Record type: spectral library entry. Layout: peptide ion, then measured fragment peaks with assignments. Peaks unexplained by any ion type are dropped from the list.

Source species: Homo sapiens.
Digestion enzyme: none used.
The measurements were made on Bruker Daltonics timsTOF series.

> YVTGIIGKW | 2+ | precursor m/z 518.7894
235.139=67 "a2"
263.134=20 "b2"
272.157=53 "internal TGI"
299.203=32 "internal IGK"
333.186=40 "y2"
390.207=74 "y3"
403.190=32 "b4-H2O"
421.205=23 "b4"
485.287=15 "y4-H2O"
503.293=206 "y4"
506.285=40 "a5"
534.289=45 "b5"
616.375=78 "y5"
647.368=20 "b6"
673.395=193 "y6"
756.437=49 "y7-H2O"
774.445=999 "y7"
855.503=15 "y8-H2O"
873.518=111 "y8"
Confidence: high

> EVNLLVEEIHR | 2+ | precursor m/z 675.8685
312.173=27 "y2"
325.146=127 "b3-H2O"
341.211=36 "internal NLL"
343.157=178 "b3"
425.264=24 "y3"
428.246=71 "a4"
438.229=97 "b4-H2O"
440.277=20 "internal VNLL"
456.237=193 "b4"
541.323=44 "a5"
554.299=155 "y4"
561.813=135 "y9++"
569.319=92 "b5"
640.396=19 "a6"
650.377=34 "b6-H2O"
651.365=17 "b6-NH3"
666.311=17 "y5-NH3"
666.861=40 "prec-H2O++"
668.386=80 "b6"
683.341=474 "y5"
764.383=30 "y6-H2O"
765.392=50 "y6-NH3"
782.410=999 "y6"
878.455=20 "y7-NH3"
895.494=953 "y7"
926.469=13 "b8"
1008.581=206 "y8"
1105.584=25 "y9-NH3"
1122.622=276 "y9"
1176.627=40 "b10"
1350.729=521 "prec"
Confidence: high